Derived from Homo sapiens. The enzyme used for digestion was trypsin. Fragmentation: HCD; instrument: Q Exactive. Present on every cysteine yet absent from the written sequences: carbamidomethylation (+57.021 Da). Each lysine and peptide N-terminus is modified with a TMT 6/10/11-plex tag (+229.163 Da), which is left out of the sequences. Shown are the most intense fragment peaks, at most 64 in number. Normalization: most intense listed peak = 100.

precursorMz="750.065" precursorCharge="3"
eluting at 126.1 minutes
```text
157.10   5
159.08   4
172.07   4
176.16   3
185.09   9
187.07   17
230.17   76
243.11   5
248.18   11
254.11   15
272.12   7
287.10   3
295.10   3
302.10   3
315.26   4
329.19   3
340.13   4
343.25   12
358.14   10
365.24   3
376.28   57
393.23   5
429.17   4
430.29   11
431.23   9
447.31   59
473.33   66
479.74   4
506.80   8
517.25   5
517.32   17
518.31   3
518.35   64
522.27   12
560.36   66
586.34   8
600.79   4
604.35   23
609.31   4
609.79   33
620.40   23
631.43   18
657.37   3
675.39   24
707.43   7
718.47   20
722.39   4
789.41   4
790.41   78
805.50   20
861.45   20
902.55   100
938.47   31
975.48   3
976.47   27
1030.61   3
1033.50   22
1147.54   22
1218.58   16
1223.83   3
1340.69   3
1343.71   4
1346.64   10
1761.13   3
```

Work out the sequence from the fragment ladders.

Neutral mass 2247.173 Da (precursor m/z 750.065, 3+).

y-ion series, C-terminus onward, starting at 19.018 (water plus a proton):
y1 376.28: +357.26 = K(+229.16)
y2 447.31: +71.03 = A
y3 518.35: +71.04 = A
y4 631.43: +113.08 = L/I
y5 718.47: +87.04 = S
y6 805.50: +87.03 = S
y7 902.55: +97.05 = P
y8 1030.61: +128.06 = Q
Step from the final y ion to the whole peptide (MH+): 1217.57 = an unassigned stretch

b ions, from the N-terminus, starting at a proton (1.007):
b1 343.25: +342.24 = L/I with the terminal +229.16
b2 430.29: +87.04 = S
b3 517.32: +87.03 = S
b4 604.35: +87.03 = S
b5 675.39: +71.04 = A
b6 790.41: +115.02 = D
b7 861.45: +71.04 = A
b8 976.47: +115.02 = maybe D
b9 1033.50: +57.03 = G
b10 1147.54: +114.04 = N
b11 1218.58: +71.04 = A
b12 1346.64: +128.06 = Q

So far the sequence reads LSSSADA<115.02>GNAQPSSLAAK, with masses in place of the unread parts. Any L could be I.

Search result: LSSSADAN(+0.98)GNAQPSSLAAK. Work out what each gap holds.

115.02 = N(+0.98) (calculated 115.027)
Calculated mass 2247.175 Da; observed 2247.173 Da.

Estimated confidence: 0.99
Ions assigned: 902.55 is y7, 790.41 is b6, 230.17 is tag ion, 518.35 is y3, 447.31 is y2, 376.28 is y1, 976.47 is b8, 675.39 is b5, 604.35 is b4, 1033.50 is b9, 1147.54 is b10, 718.47 is y5, 861.45 is b7, 805.50 is y6, 631.43 is y4, 517.32 is b3, 187.07 is AD internal, 1218.58 is b11, 254.11 is PSS-18 internal, 343.25 is b1, 430.29 is b2, 358.14 is AN(+0.98)GN internal, 1346.64 is b12, 185.09 is PS internal, 586.34 is b4-18, 506.80 is y8-18^2, 272.12 is PSS internal, 243.11 is GNA internal, 157.10 is PS-28 internal, 172.07 is GN internal, 315.26 is a1, 159.08 is SA internal, 302.10 is DAN(+0.98) internal, 287.10 is N(+0.98)GN internal, 657.37 is b5-18, 1030.61 is y8